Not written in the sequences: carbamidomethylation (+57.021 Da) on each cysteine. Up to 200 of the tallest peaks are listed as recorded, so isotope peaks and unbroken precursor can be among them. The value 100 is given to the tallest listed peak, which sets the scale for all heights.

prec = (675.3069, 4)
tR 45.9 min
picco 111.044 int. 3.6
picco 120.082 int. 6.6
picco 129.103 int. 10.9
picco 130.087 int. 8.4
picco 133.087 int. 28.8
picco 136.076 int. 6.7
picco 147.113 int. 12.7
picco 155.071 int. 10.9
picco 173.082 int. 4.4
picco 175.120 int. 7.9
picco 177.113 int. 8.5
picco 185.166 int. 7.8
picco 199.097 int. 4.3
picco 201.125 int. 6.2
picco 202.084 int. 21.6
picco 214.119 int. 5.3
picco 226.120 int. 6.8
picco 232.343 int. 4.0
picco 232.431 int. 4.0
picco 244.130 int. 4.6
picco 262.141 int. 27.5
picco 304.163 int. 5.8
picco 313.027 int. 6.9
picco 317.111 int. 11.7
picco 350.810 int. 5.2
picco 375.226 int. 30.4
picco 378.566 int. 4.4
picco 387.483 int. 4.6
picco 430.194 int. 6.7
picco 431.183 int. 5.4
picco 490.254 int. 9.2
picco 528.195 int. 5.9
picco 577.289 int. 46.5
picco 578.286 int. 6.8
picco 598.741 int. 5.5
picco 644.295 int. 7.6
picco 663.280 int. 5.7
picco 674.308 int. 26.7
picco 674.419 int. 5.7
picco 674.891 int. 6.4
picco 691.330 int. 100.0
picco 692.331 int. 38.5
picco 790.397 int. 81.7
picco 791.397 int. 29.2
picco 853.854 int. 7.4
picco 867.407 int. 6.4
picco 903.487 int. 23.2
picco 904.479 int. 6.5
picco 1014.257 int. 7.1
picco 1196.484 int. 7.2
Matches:
1) TREMEQNN(+0.98)GHYFDTAIVNSDLDK (prob. 0.70)
2) TREMEQN(+0.98)NGHYFDTAIVNSDLDK (prob. 0.10)
3) TREMEQ(+0.98)NNGHYFDTAIVNSDLDK (prob. 0.05)
Same sequence; the site is what is uncertain.
Source protein: Protein PALS1 (PALS1, Q8N3R9)
Protein positions: 628-650
Species: Homo sapiens
Precursor neutral mass: 2697.198 Da
Peak assignments for the leading candidate: y(1) 147.113, y(2) 262.141, y(3) 375.226, y(4) 490.254, y(5) 577.289, y(6) 691.330, y(7) 790.397, y(8) 903.487, y(1)-H2O 129.103, y(1)-NH3 130.087, y(2)-H2O 244.130, b(14)-H2O++ 853.854, internal NS 202.084, internal VN 214.119, internal NSD 317.111, internal NSDL 430.194, internal SDLD 431.183, Imm-F 120.082, Imm-Y 136.076, y(6) isotope 692.331, y(7) isotope 791.397

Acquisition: The biological material was derived from Homo sapiens. The protease here was trypsin. Fragmentation by HCD.